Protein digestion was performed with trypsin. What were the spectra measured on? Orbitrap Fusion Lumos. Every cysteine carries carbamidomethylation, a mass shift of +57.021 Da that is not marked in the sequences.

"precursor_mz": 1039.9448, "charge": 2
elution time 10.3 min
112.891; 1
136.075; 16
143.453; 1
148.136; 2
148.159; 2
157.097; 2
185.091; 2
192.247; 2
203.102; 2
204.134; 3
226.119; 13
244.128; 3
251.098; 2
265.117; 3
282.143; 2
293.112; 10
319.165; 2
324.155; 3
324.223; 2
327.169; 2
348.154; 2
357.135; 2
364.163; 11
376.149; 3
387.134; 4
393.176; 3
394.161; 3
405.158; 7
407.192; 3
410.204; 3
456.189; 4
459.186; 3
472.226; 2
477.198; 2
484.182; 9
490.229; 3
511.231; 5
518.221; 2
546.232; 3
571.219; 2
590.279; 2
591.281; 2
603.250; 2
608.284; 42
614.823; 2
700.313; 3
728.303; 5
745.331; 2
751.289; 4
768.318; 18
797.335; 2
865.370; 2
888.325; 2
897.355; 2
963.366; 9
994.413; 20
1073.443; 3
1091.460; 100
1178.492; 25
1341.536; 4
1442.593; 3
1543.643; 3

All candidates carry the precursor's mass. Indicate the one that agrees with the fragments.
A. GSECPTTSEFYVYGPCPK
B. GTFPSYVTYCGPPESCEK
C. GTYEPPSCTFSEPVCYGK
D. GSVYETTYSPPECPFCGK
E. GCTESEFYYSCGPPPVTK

Select D (GSVYETTYSPPECPFCGK).

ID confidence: 0.99
Fragment annotation: 204.134 = y2, 364.163 = y3, 511.231 = y4, 608.284 = y5, 768.318 = y6, 897.355 = y7, 994.413 = y8, 1091.460 = y9, 546.232 = y9++, 1178.492 = y10, 1442.593 = y12, 1543.643 = y13, 244.128 = b3, 407.192 = b4, 751.289 = y6-NH3, 1073.443 = y9-H2O, 226.119 = b3-H2O, 518.221 = b5-H2O, 157.097 = internal SP-CO, 185.091 = internal SP, 203.102 = internal TT, 265.117 = internal TY, 282.143 = internal SPP, 293.112 = internal YE, 324.155 = internal PPE, 348.154 = internal YSP, 376.149 = internal YET-H2O, 387.134 = internal PEC, 394.161 = internal YET, 405.158 = internal CPF, 484.182 = internal PPEC, 728.303 = internal PPECPF, 136.075 = imm(Y)